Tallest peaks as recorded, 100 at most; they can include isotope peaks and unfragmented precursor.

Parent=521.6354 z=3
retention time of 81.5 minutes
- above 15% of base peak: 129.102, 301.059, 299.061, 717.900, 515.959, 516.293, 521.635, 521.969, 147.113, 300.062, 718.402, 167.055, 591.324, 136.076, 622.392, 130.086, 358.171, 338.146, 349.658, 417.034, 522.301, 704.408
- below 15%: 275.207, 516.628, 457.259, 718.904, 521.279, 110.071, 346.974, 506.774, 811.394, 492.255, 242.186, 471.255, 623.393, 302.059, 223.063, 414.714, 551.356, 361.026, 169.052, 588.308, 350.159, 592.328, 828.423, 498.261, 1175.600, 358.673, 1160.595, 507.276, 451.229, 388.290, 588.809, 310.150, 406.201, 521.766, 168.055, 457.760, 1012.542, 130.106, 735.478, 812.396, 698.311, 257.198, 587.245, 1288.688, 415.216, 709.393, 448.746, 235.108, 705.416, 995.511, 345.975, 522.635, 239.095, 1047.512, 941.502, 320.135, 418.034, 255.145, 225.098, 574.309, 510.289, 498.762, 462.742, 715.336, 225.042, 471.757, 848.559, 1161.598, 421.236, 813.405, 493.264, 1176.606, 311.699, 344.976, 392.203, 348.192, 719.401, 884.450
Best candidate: KGEREDLIAYLKK
Probability: 99%
Modified residues: none; Elemental formula: C70H119N19O21; Calculated mass: 1561.8828 Da; Bond coverage: 8 of 12; Protein match: Cytochrome c (CYCS, P62894); Protein positions: 89-101; Taxon: Bos taurus; Precursor neutral mass: 1561.884 Da; Order taken from the database: G2-D6
Annotated peaks:
129.10: y1-H2O
717.90: y12 2+
515.96: parent-NH3 3+
516.29: parent-NH3 3+ M+1
521.64: parent 3+
521.97: parent 3+ M+1
147.11: y1
718.40: y12 2+ M+1
136.08: Imm-Y
622.39: y5
130.09: y1-NH3
358.17: b6 2+
349.66: b6-NH3 2+
522.30: parent 3+ M+2
275.21: y2
516.63: parent-NH3 3+ M+2
718.90: y12 2+ M+2
506.77: b9 2+
811.39: b7-NH3
242.19: int LK
471.26: b8 2+
623.39: y5 M+1
414.71: b7 2+
551.36: y4
588.31: b10 2+
350.16: b6-NH3 2+ M+1
828.42: b7
498.26: b9-NH3 2+
1175.60: b10
358.67: b6 2+ M+1
507.28: b9 2+ M+1
388.29: y3
588.81: b10 2+ M+1
406.20: b7-NH3 2+
1012.54: b9
130.11: y1-H2O M+1
735.48: y6
812.40: b7-NH3 M+1
698.31: b6-NH3
257.20: y2-H2O
1288.69: b11
415.22: b7 2+ M+1
709.39: y12-NH3 2+
235.11: int AY
995.51: b9-NH3
522.64: parent 3+ M+3
941.50: b8
498.76: b9-NH3 2+ M+1
462.74: b8-NH3 2+
715.34: b6
471.76: b8 2+ M+1
848.56: y7
813.41: b7-NH3 M+2
1176.61: b10 M+1
311.70: y5 2+
348.19: int IAY
719.40: y12 2+ M+3

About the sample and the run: Species: Arabidopsis thaliana. The proteins were cleaved with trypsin. Fragmentation was carried out by HCD, with Q Exactive as the instrument.